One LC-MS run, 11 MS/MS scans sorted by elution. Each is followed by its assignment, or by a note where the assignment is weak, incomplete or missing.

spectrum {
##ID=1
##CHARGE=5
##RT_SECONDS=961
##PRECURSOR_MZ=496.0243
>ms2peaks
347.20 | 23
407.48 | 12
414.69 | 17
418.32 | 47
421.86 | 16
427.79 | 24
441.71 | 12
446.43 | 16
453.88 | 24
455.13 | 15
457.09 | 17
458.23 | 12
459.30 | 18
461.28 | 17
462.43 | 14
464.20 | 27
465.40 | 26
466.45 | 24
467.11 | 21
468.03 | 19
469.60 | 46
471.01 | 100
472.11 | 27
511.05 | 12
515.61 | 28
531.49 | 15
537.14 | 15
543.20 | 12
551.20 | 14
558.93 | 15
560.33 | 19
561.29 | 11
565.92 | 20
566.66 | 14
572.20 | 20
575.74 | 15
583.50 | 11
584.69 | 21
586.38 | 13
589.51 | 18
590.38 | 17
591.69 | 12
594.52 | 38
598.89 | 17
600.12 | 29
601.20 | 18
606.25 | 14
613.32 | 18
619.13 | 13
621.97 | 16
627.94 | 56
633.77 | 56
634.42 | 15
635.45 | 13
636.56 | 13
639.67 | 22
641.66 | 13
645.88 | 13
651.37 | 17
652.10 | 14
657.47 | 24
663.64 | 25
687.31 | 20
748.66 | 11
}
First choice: none found
Precursor neutral mass: 2475.085 Da

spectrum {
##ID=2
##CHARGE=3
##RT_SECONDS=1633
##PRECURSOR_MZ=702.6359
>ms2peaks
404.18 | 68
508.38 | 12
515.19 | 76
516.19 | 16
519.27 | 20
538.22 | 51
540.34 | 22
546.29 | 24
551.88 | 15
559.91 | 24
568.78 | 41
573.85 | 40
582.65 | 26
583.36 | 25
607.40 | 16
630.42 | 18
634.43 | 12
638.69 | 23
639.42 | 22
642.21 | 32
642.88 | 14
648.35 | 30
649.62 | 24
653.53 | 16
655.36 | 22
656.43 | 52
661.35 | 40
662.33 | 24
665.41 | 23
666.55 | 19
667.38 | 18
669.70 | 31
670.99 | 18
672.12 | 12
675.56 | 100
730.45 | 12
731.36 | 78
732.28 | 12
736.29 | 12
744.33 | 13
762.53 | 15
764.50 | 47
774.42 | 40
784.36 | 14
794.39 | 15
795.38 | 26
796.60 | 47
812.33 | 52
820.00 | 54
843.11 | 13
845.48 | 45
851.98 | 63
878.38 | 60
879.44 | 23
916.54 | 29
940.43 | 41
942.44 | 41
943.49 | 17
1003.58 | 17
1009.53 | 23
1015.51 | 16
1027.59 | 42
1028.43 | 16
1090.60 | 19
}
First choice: (fo)-RGSGEPAEQSHFM(ox)EDGTAR
Certainty: 0.75
Also possible: RGS(fo)GEPAEQSHFM(ox)EDGTAR (confidence 0.15)
The doubt is over which residue is modified.
From protein: Caskin-1 (Caskin1, Q6P9K8)
Precursor neutral mass: 2104.886 Da
Ions assigned (best match):
404.18 y4
519.27 y5
648.35 y6
795.38 y7
942.44 y8
540.34 y9²⁺
796.60 y14²⁺
515.19 b5
812.33 b8
940.43 b9
1027.59 b10
656.43 b12²⁺
851.98 b15²⁺
655.36 a7
784.36 a8
794.39 b14²⁺ or b8-H2O
516.19 b5 13C
943.49 y8 13C
1028.43 b10 13C

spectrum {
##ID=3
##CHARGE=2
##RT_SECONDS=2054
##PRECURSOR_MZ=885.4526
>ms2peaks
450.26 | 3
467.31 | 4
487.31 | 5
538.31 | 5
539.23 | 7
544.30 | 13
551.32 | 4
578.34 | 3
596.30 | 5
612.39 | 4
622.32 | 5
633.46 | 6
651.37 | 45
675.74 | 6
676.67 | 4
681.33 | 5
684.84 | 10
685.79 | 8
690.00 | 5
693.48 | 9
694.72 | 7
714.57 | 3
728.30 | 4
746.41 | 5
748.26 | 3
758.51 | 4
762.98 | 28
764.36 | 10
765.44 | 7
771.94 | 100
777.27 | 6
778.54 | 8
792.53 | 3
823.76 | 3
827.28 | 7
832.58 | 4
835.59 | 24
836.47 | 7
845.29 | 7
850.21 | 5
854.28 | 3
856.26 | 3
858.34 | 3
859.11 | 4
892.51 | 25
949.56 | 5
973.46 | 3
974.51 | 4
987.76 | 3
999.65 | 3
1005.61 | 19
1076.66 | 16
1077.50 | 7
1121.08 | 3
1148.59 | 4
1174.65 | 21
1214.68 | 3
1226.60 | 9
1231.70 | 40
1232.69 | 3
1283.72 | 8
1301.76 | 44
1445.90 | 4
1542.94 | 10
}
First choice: (fo)-AQPGSPQALGGPHGPATAK
Certainty: 0.80
Also possible: something else (confidence 0.20)
Precursor neutral mass: 1768.891 Da
Ions assigned:
487.31 y5
544.30 y6
681.33 y7
778.54 y8
835.59 y9
892.51 y10
1005.61 y11
1076.66 y12
1301.76 y14
651.37 y14²⁺
1445.90 y16
1542.94 y17
771.94 y17²⁺
765.44 b8
1226.60 b13
1283.72 b14
762.98 y17-H2O²⁺
974.51 b11-H2O
538.31 a6
836.47 y9 13C
1077.50 y12 13C

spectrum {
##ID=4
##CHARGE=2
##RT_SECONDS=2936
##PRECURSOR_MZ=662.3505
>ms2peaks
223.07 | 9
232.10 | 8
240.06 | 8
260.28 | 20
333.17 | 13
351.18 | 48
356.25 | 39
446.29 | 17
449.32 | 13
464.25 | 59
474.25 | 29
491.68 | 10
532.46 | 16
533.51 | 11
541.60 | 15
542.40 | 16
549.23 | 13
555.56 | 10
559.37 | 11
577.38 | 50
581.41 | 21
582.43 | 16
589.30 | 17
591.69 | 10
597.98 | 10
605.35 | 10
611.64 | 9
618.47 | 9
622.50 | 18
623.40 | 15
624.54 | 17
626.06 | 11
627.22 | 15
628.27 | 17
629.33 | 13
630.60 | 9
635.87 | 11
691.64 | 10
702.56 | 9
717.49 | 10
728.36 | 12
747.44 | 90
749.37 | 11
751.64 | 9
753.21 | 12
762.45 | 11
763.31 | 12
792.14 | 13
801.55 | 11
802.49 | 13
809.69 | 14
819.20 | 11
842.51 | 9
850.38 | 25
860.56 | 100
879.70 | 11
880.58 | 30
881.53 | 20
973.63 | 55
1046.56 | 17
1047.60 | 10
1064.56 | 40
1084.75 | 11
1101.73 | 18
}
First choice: (fo)-GHQLLSADVDIK
Certainty: 0.85
Also possible: something else (confidence 0.15)
Precursor mass error: +2.6 ppm
Cleavages seen: 7 of 11
Precursor neutral mass: 1322.686 Da
Ions assigned:
260.28 y2
474.25 y4
589.30 y5
747.44 y7
860.56 y8
973.63 y9
1101.73 y10
223.07 b2
351.18 b3
464.25 b4
577.38 b5
850.38 b8
1064.56 b10
842.51 y8-H2O
333.17 b3-H2O
446.29 b4-H2O
559.37 b5-H2O
717.49 b7-H2O
1046.56 b10-H2O
1047.60 b10-H2O 13C

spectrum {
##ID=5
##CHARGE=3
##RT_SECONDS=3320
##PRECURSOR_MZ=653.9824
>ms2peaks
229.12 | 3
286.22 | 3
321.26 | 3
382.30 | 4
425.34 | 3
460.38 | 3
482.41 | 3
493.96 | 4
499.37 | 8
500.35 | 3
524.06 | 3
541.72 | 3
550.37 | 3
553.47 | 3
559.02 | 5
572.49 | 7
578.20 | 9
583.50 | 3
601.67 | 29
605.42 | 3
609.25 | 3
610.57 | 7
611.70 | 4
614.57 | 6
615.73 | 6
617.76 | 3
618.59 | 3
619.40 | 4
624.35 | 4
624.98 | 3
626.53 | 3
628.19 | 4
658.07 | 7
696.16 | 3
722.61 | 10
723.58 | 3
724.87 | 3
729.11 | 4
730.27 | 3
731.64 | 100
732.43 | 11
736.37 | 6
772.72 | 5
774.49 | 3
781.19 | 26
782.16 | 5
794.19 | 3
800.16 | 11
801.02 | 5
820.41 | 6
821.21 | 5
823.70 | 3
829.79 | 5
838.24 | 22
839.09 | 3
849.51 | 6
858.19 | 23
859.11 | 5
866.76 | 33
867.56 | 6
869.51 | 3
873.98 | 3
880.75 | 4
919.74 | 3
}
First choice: (fo)-SLGNVFSQIHC(cam)RPDSSK
Certainty: 0.75
Also possible: S(fo)LGNVFSQIHC(cam)RPDSSK (confidence 0.10); something else (confidence 0.15)
The doubt is over which residue is modified.
Precursor neutral mass: 1958.925 Da
Ions assigned (best match):
321.26 y3
849.51 y7
731.64 y12²⁺
781.19 y13²⁺
838.24 y14²⁺
866.76 y15²⁺
578.20 y15³⁺
229.12 b2
286.22 b3
499.37 b5
722.61 y12-H2O²⁺
500.35 b5 13C

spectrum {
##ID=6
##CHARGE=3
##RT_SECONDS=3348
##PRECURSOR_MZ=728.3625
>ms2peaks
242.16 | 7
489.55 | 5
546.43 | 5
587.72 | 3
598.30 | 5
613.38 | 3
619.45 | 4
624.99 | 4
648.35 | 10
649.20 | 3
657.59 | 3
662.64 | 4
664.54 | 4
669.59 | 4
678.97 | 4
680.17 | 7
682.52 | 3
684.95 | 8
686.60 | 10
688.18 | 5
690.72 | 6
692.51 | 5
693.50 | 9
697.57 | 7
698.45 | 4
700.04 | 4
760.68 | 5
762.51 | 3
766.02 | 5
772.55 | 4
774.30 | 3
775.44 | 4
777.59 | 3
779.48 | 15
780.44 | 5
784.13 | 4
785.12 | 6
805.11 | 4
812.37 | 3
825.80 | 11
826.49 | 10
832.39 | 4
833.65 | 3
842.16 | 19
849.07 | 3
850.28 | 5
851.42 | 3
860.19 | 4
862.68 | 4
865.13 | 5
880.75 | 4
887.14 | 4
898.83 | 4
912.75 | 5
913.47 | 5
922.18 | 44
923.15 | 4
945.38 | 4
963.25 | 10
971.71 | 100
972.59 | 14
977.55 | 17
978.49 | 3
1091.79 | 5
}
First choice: LQVC(cam)NLC(cam)GFNPTPH(cam)LVEK
Certainty: 0.45
Also possible: LQVC(cam)NLC(cam)GFNPTPHLVE(cam)K (confidence 0.20); something else (confidence 0.35)
The doubt is over which residue is modified.
Precursor neutral mass: 2182.066 Da
Ions assigned (best match):
682.52 y5
779.48 y6
977.55 y8
546.43 y9²⁺
785.12 y13²⁺
842.16 y14²⁺
922.18 y15²⁺
971.71 y16²⁺
242.16 b2
598.30 b5-NH3
648.35 y11²⁺ or y16³⁺
780.44 y6 13C
978.49 y8 13C

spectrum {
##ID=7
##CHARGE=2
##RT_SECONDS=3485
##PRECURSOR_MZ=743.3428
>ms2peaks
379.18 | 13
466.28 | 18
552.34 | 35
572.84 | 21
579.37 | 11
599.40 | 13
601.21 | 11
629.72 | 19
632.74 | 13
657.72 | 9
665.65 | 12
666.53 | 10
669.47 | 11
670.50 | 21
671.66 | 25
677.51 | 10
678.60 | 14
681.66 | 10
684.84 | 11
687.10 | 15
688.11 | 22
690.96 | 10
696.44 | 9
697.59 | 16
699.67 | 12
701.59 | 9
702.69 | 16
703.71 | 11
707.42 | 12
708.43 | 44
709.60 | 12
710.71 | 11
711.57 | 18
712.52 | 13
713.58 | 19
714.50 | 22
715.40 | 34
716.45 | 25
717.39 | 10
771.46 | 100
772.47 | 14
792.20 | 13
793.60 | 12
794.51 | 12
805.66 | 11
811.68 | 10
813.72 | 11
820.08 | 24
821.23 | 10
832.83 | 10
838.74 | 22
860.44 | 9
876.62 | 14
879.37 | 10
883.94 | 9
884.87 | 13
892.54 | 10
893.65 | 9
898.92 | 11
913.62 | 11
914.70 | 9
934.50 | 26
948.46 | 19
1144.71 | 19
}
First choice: (fo)-AGAGGPLYGDGYGFR
Certainty: 0.80
Also possible: something else (confidence 0.20)
Precursor neutral mass: 1484.671 Da
Ions assigned:
379.18 y3
599.40 y5
714.50 y6
771.46 y7
934.50 y8
1144.71 y10
572.84 y10²⁺
665.65 y13²⁺
552.34 b7
715.40 b8
696.44 y6-H2O

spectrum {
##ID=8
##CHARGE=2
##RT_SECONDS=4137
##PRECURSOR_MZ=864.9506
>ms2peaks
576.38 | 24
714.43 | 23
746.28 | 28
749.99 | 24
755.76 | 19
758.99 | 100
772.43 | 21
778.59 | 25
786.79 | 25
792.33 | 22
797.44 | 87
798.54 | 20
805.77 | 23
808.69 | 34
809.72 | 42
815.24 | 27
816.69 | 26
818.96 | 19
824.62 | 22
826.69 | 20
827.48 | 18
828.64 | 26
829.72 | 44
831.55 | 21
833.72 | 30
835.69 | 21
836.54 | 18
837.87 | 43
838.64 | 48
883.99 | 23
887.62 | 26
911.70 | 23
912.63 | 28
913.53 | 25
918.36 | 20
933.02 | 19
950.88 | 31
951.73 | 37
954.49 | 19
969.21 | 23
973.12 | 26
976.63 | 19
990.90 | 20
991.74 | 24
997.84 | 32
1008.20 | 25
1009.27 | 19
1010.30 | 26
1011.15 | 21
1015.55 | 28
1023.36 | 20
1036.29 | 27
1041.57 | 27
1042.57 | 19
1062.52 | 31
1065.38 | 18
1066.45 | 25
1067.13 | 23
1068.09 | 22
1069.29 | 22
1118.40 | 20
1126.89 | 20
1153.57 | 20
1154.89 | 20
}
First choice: (fo)-ALPYLQQDPVSGLSGR
Certainty: 0.30
Also possible: something else (confidence 0.70)
Precursor neutral mass: 1727.887 Da
Ions assigned:
576.38 y6
772.43 y8
887.62 y9
1015.55 y10
758.99 y14²⁺
714.43 b6
1153.57 b10

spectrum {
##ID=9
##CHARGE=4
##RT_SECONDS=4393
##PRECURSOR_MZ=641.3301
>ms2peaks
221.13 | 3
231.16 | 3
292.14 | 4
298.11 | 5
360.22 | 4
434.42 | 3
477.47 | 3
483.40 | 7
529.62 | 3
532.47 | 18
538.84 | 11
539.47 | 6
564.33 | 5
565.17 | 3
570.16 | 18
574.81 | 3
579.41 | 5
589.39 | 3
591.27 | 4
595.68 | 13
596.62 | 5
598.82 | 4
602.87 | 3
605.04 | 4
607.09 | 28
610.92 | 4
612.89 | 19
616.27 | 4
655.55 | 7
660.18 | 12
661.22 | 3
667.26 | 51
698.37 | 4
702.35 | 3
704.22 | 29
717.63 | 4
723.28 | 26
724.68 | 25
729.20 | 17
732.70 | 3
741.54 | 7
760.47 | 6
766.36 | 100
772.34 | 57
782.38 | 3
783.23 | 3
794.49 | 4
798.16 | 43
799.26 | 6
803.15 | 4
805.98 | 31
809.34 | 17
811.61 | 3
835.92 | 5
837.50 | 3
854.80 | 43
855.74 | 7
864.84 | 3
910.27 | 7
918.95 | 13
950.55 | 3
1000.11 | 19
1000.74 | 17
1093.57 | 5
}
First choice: FTEE(cam)YQLFEELGKGAFSVVRR
Certainty: 0.60
Also possible: FTE(cam)EYQLFEELGKGAFSVVRR (confidence 0.10); something else (confidence 0.30)
The doubt is over which residue is modified.
Precursor neutral mass: 2561.291 Da
Ions assigned (best match):
616.27 y5
538.84 y10²⁺
595.68 y11²⁺
660.18 y12²⁺
724.68 y13²⁺
798.16 y14²⁺
532.47 y14³⁺
854.80 y15²⁺
570.16 y15³⁺
918.95 y16²⁺
612.89 y16³⁺
1000.11 y17²⁺
667.26 y17³⁺
729.20 y18³⁺
805.98 y20³⁺
564.33 b4
723.28 y18-H2O³⁺
231.16 b2-H2O
221.13 a2
772.34 b12²⁺ or y19³⁺

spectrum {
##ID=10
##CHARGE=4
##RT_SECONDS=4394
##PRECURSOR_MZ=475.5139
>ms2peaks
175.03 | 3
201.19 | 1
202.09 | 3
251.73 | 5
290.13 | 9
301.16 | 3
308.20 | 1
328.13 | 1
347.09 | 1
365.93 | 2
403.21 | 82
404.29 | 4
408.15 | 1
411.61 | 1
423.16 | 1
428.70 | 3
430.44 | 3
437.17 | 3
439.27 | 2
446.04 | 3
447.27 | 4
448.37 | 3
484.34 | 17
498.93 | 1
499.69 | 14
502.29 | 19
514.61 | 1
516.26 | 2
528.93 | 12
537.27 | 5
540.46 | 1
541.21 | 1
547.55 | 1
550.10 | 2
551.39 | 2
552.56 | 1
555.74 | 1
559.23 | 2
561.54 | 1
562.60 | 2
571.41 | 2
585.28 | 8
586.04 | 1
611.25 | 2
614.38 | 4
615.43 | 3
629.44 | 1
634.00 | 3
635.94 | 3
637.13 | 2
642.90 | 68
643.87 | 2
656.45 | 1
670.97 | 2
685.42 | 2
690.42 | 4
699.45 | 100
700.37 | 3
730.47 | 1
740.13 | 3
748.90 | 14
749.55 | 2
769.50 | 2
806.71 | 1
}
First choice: GH(cam)YTIGKEIIDLVLDR
Certainty: 0.40
Also possible: (cam)-GHYTIGKEIIDLVLDR (confidence 0.25); GHYTIGK(cam)EIIDLVLDR (confidence 0.05); something else (confidence 0.30)
The doubt is over which residue is modified.
Precursor neutral mass: 1898.026 Da
Ions assigned (best match):
175.03 y1
290.13 y2
403.21 y3
202.09 y3²⁺
502.29 y4
251.73 y4²⁺
635.94 y11²⁺
528.93 b9²⁺
585.28 b10²⁺
642.90 b11²⁺
699.45 b12²⁺
748.90 b13²⁺
499.69 b13³⁺
484.34 y4-H2O
690.42 b12-H2O²⁺
404.29 y3 13C

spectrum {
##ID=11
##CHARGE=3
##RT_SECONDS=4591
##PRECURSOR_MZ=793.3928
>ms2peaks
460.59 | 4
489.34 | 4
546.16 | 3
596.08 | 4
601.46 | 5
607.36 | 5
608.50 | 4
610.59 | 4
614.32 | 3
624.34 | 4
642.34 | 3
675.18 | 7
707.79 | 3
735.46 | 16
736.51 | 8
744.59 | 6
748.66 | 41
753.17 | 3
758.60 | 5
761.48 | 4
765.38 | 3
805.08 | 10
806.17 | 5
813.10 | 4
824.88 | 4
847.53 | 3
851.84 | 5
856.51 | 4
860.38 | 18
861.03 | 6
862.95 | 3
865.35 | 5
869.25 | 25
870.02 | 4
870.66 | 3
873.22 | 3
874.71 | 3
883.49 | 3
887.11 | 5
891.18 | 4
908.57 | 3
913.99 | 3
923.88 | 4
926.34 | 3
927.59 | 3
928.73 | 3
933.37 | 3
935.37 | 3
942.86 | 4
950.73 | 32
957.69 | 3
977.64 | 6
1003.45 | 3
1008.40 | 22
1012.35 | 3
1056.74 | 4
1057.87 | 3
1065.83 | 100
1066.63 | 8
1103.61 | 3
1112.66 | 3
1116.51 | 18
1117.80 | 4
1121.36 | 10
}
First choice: FTDDYQLFEELGK(cam)GAFSVVR
Certainty: 0.70
Also possible: something else (confidence 0.30)
Precursor neutral mass: 2377.157 Da
Ions assigned:
607.36 y5
735.46 y7
977.64 y9
748.66 y13²⁺
805.08 y14²⁺
869.25 y15²⁺
950.73 y16²⁺
1008.40 y17²⁺
1065.83 y18²⁺
1116.51 y19²⁺
642.34 b5
883.49 b7
860.38 y15-H2O²⁺ or y15-NH3²⁺
736.51 y7 13C

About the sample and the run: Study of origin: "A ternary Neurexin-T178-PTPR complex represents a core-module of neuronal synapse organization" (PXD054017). Species listed for the study: Mus musculus and Rattus norvegicus. Brain or neuron membrane fractions solubilized in CL-91, affinity-purified, run briefly on SDS-PAGE, lanes cut in two sections, in-gel trypsin digest; nanoLC C18, acetic acid/acetonitrile gradient, Orbitrap Elite (CID top10) or Q Exactive HF-X (HCD top25), positive mode. Experimental condition: material: brain membrane fraction; treatment: affinity purification with anti-RTN4R; method: Orbitrap Elite, CID top10. The sample was digested using trypsin. Fragment masses are of low resolution, good to about 0.5 m/z.